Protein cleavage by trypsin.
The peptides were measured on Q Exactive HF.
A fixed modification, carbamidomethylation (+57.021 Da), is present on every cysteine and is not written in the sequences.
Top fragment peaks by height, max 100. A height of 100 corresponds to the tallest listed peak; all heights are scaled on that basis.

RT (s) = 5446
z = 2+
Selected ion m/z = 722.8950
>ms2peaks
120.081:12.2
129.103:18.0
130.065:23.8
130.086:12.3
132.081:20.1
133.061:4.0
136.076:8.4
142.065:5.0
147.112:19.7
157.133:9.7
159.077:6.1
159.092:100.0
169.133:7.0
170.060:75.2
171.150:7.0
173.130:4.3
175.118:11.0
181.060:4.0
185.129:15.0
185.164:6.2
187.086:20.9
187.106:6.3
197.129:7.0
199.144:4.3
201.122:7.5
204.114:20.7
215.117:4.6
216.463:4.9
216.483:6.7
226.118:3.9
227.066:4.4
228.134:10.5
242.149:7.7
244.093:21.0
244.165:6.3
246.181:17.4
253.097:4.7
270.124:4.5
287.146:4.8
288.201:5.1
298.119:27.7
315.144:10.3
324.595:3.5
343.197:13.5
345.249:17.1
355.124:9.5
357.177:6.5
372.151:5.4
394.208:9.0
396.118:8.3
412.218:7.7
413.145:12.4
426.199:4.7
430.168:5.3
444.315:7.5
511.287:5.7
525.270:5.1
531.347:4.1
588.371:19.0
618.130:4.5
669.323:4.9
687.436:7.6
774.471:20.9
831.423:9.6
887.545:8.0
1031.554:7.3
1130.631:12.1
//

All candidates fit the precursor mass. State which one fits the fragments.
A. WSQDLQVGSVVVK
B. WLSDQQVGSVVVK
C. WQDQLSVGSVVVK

C

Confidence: firm, 99%
Marked peaks:
* 147.11 = y1
* 246.18 = y2
* 345.25 = y3
* 444.32 = y4
* 531.35 = y5
* 588.37 = y6
* 687.44 = y7
* 774.47 = y8
* 887.55 = y9
* 1130.63 = y11
* 315.14 = b2
* 430.17 = b3
* 129.10 = y1-18
* 130.09 = y1-17
* 298.12 = b2-17
* 413.15 = b3-17
* 287.15 = a2
* 343.20 = internal VGSV
* 357.18 = internal DQL
* 372.15 = internal QDQ
* 159.09 = imm W